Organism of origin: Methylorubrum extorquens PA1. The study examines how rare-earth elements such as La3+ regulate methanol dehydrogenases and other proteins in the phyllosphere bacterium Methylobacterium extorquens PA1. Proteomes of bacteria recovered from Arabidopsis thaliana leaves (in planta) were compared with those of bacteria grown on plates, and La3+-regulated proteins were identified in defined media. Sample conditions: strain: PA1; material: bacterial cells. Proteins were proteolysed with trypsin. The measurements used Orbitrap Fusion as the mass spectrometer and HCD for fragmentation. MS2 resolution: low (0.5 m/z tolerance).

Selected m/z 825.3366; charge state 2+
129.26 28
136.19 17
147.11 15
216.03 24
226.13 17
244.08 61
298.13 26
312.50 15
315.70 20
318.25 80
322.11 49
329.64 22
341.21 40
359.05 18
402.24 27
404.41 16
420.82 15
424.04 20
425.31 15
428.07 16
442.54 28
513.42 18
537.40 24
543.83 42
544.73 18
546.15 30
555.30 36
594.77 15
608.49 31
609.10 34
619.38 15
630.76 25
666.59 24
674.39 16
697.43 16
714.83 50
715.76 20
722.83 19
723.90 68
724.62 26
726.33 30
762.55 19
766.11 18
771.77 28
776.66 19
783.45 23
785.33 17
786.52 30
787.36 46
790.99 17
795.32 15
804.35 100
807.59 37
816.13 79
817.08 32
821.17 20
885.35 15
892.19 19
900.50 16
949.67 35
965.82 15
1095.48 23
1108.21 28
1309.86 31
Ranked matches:
1) (+43.01)-C(+57.02)HTIMNC(+57.02)ANTC(+57.02)PK (fairly confident)
Mods: carbamylation on the N-terminus, carbamidomethylation on C1, carbamidomethylation on C7 and carbamidomethylation on C11
Monoisotopic mass: 1648.6578 Da
Precursor mass error: +0.5 ppm
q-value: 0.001
Organism: Methylorubrum extorquens
Precursor neutral mass: 1648.659 Da
Order not shown by the fragments: T3-I4, M5-A8, N9-T10
What each peak is: {"816.13": "prec-18^2+", "723.90": "y_12^2+", "244.08": "y_2", "341.21": "b_2", "555.30": "b_4", "1309.86": "y_11", "129.26": "y_1-18", "537.40": "b_4-18", "1095.48": "y_9", "783.45": "b_6-17", "424.04": "b_3-18", "226.13": "y_2-18", "404.41": "y_3", "619.38": "y_5", "147.11": "y_1"}